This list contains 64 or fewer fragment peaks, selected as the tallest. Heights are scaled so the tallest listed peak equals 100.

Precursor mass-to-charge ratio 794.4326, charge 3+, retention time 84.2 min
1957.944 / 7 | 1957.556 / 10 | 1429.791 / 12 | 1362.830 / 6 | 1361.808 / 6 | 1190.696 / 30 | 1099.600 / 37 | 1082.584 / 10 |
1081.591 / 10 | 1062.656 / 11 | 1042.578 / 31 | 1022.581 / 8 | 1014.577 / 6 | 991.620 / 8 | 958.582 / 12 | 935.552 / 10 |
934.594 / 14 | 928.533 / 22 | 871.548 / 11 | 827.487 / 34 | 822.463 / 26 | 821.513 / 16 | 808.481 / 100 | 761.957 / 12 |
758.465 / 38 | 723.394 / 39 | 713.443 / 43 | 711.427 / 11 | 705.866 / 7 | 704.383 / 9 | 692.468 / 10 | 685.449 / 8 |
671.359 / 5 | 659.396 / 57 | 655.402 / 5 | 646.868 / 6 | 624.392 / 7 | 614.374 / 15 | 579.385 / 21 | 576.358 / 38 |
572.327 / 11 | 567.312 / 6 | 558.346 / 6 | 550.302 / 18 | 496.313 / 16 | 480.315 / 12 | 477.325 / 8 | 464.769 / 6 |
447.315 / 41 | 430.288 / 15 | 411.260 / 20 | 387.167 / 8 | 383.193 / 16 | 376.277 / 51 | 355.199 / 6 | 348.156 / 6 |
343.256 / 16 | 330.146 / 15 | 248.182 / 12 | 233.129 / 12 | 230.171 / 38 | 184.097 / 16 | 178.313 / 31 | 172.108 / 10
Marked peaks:
376.28: y1
447.32: y2
576.36: y3
723.39: y4
822.46: y5
935.55: y6
1022.58: y7
343.26: b1
430.29: b2
614.37: b4
713.44: b5
827.49: b6
928.53: b7
1042.58: b8
1099.60: b9
558.35: y3-H2O
659.40: y4-CH4SO
758.47: y5-CH4SO
871.55: y6-CH4SO
958.58: y7-CH4SO
1081.59: b9-H2O
685.45: a5
1014.58: a8
330.15: internal PYS-H2O
348.16: internal PYS
387.17: internal NTNG
230.17: intact tag
1082.58: b9-H2O 13C
Proposed peptide: (+229.16)-LSPSVNTNGPYSLVM(+15.99)EAK(+229.16) (confidence 0.99)
Elemental formula: C99[13C]8H175N23[15N]2O33S; Mass error: +1.9 ppm; Share of listed intensity explained: 56%; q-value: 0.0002; From protein: EP1-like glycoprotein 3 (At1g78850, Q9ZVA4); Protein's organism: Arabidopsis thaliana; Precursor neutral mass: 2380.276 Da; Order taken from the database: P3-S4, P10-Y11

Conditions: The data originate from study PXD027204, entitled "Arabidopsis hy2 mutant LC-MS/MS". The sample originates from Arabidopsis thaliana. Conditions of this sample: strain: Col-4; material: seedlings; genotype: wild type; medium: half-strength Murashige and Skoog, 1% sucrose, agar; fraction: 5. Digestion enzyme: trypsin. Tandem mass spectra were obtained on Orbitrap Fusion Lumos by means of HCD fragmentation.